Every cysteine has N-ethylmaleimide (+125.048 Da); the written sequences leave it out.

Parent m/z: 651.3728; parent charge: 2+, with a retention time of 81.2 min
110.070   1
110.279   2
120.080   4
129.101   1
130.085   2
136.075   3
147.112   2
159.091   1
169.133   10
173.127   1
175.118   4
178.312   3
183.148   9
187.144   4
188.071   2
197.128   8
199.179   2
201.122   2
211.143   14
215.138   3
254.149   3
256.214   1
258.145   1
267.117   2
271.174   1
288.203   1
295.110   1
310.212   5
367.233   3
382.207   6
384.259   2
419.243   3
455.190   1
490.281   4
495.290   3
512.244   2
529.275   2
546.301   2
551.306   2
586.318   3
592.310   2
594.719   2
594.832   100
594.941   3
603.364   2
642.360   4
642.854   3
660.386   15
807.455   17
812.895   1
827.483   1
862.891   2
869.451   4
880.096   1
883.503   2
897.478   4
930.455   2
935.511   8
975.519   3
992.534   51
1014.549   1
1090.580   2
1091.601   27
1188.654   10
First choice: IPVGQFGLAMLR
Posterior probability: 0.99
Formula: C60H100N16O14S
Precursor error: -1.2 ppm
Bonds covered: 11 of 11
Neutral mass: 1300.731 Da
Order not shown by the fragments: none
Identified fragments: {"120.080": "imm F", "169.133": "PV-CO internal", "175.118": "y1", "183.148": "a2", "197.128": "PV internal", "211.143": "b2", "254.149": "PVG internal", "271.174": "y2-NH3", "288.203": "y2", "310.212": "b3", "367.233": "b4", "382.207": "PVGQ internal", "419.243": "y3", "490.281": "y4", "495.290": "b5", "529.275": "PVGQF internal", "546.301": "y10++", "586.318": "y11-NH3++", "594.832": "y11++", "603.364": "y5", "642.360": "b6", "642.854": "parent-NH3++", "660.386": "y6", "807.455": "y7", "883.503": "b9", "935.511": "y8", "992.534": "y9", "1014.549": "b10", "1091.601": "y10", "1188.654": "y11"}

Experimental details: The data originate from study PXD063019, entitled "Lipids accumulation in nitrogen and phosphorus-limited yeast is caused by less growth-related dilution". Species in the dataset: Yarrowia lipolytica and Rhodotorula toruloides. Sample conditions: strain: IFO0880; material: cells; method: label-free data-dependent acquisition, Orbitrap Fusion Lumos. The sample was digested using trypsin. For these spectra the fragmentation method was HCD.